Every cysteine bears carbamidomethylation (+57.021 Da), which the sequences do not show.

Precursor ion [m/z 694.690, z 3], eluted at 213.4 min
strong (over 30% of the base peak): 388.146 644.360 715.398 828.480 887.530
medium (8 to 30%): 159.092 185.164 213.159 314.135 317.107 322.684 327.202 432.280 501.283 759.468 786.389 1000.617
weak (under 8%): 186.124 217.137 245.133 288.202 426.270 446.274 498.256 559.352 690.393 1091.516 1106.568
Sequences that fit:
1. VLNVYNWSDYIAPDTIAK | 99%
Backbone bonds with an ion: 9 of 17
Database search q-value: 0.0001
Protein match: Spermidine/putrescine ABC transporter-periplasmic subunit (spuD, Q88CJ9)
Residues: 27-44
Observed mass: 2081.048 Da
Identified fragments: [(432.28, "y4"), (644.36, "y6"), (322.68, "y6++"), (715.40, "y7"), (828.48, "y8"), (1106.57, "y10"), (213.16, "b2"), (327.20, "b3"), (426.27, "b4"), (1091.52, "b9"), (185.16, "a2"), (314.14, "internal PDT"), (498.26, "internal PDTIA"), (159.09, "W immonium")]

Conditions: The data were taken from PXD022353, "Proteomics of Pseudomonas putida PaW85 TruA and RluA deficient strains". Origin (species): Pseudomonas putida KT2440. Recorded for this sample: strain: PaW85 (KT2440 isogenic); material: whole cells; genotype: truA deletion; medium: M9 glucose + casamino acids; time: mid-log phase. Proteins were subjected to digestion with trypsin. The instrument in this experiment was LTQ Orbitrap XL.